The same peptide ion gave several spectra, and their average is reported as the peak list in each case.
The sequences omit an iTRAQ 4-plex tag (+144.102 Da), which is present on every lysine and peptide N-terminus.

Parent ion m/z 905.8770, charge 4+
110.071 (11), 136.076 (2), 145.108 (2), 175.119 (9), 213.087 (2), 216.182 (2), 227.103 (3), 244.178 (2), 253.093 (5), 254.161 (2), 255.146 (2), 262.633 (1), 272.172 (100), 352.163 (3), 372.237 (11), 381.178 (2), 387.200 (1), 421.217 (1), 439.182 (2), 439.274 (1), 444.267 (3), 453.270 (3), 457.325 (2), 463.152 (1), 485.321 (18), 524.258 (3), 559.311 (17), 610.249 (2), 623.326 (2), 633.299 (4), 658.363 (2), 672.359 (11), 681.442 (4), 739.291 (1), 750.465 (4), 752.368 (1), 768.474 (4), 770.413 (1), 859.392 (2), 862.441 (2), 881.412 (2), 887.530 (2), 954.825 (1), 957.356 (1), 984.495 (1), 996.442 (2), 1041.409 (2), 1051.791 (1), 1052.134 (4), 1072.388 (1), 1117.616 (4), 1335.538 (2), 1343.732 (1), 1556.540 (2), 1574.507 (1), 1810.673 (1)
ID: VQIPVSHPDPEPVS(+79.97)DNEDDS(+79.97)YDEEVHDPR [60%] or VQIPVSHPDPEPVS(+79.97)DNEDDSY(+79.97)DEEVHDPR [35%]
Positional isomers that this scan does not fully resolve.
Protein: Tight junction protein 1 (Tjp1, P39447) | Residues: 112-140
Ions assigned (best match):
- y2, 272.172
- b3, 485.321
- b9^2, 559.311
- b2, 372.237
- b11^2, 672.359
- Imm-H, 110.071
- y1, 175.119
- internal HD, 253.093
- b9, 1117.616
- b6, 768.474
- b6-H2O, 750.465
- internal PVSHPD, 633.299
- b5, 681.442
- internal VHD, 352.163
- y4, 524.258
- b7^2, 453.270
- b7-H2O^2, 444.267
- internal PE, 227.103
- b1, 244.178
- whole tag, 145.108
- a3, 457.325
- internal PDPE, 439.182
- b7-H2O, 887.530
- y2-H2O, 254.161
- y8, 996.442
- y2-NH3, 255.146
- b15-H3PO4^2, 862.441
- a1, 216.182
- internal PD, 213.087
- y7, 881.412
- y5, 623.326
- Imm-Y, 136.076
- y6, 752.368
- b13^2, 770.413
- internal PVSH, 421.217
- y3, 387.200
- y4^2, 262.633

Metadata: Sample species: Mus musculus. How were the ions fragmented? By HCD.